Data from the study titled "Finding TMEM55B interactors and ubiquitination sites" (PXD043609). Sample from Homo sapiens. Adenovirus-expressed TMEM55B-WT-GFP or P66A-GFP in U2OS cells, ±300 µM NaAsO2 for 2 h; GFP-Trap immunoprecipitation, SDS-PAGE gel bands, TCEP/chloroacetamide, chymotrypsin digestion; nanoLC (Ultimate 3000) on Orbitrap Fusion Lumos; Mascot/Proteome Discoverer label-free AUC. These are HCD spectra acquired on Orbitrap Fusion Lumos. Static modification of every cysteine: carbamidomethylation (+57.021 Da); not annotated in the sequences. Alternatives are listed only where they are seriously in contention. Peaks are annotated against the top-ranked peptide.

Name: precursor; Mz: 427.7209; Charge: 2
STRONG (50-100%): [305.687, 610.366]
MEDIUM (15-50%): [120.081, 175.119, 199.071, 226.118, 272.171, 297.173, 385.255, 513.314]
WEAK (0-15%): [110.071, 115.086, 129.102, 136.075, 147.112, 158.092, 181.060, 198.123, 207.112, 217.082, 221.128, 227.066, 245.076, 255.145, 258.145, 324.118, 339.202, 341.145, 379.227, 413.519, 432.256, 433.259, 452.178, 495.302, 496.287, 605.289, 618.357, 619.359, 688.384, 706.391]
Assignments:
ion	m/z
y(1)	175.119
y(2)	272.171
y(3)	385.255
y(4)	513.314
y(5)	610.366
y(5)(2+)	305.687
b(2)	245.076
y(1)-NH3	158.092
y(2)-NH3	255.145
y(4)-H2O	495.302
y(4)-NH3	496.287
y(5)-NH3(2+)	297.173
b(2)-H2O	227.066
b(3)-H2O	324.118
b(4)-H2O	452.178
a(2)	217.082
internal PQ-CO	198.123
internal PQ	226.118
internal PQL	339.202
internal DPQ	341.145
Leading candidate: EDPQLPR
Match confidence: firm, 99%
Modified residues: none; Chemical formula: C36H59N11O13; Calculated monoisotopic mass: 853.4294 Da; Share of listed intensity explained: 72%; Backbone bonds with an ion: 5 of 6; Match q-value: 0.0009; Source protein: Stromal membrane-associated protein 2 (SMAP2, Q8WU79); Position in protein: 168-174; Precursor neutral mass: 853.427 Da; Residues whose order the peaks leave open: E1-D2